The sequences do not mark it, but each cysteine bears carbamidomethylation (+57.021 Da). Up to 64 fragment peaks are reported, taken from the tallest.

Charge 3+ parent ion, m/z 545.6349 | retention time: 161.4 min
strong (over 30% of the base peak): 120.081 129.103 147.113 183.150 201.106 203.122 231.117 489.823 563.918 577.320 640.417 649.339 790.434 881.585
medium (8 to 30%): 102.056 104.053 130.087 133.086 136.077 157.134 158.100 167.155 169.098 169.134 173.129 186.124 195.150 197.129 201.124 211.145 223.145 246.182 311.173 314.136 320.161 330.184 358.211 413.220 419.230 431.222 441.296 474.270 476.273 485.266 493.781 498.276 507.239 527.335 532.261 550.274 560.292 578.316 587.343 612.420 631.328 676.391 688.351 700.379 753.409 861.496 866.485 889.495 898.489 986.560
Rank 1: MVVTFAPVNVTTEVK
Confidence: confident, 99%
Modified residues: none
Formula: C74H123N17O22S
Intensity explained: 44%
Backbone bonds with an ion: 10 of 14
Measured neutral mass: 1633.883 Da
Residues the ladder does not order: M1-V2, T4-A6, T12-E13
Assigned peaks:
| m/z | ion |
|---|---|
| 102.06 | imm(E) |
| 104.05 | imm(M) |
| 120.08 | imm(F) |
| 129.10 | y1-H2O |
| 130.09 | y1-NH3 |
| 147.11 | y1 |
| 203.12 | a2 |
| 231.12 | b2 |
| 246.18 | y2 |
| 311.17 | int(PVN) |
| 320.16 | int(TFA) |
| 330.18 | b3 |
| 413.22 | b4-H2O |
| 419.23 | int(VTFA) |
| 476.27 | y4 |
| 485.27 | y9-NH3²⁺ |
| 493.78 | y9²⁺ |
| 560.29 | b5-H2O |
| 577.32 | y5 |
| 631.33 | b6-H2O |
| 649.34 | b6 |
| 676.39 | y6 |
| 790.43 | y7 |
| 889.50 | y8 |
| 986.56 | y9 |

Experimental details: Sample from Homo sapiens. For these spectra the fragmentation method was HCD.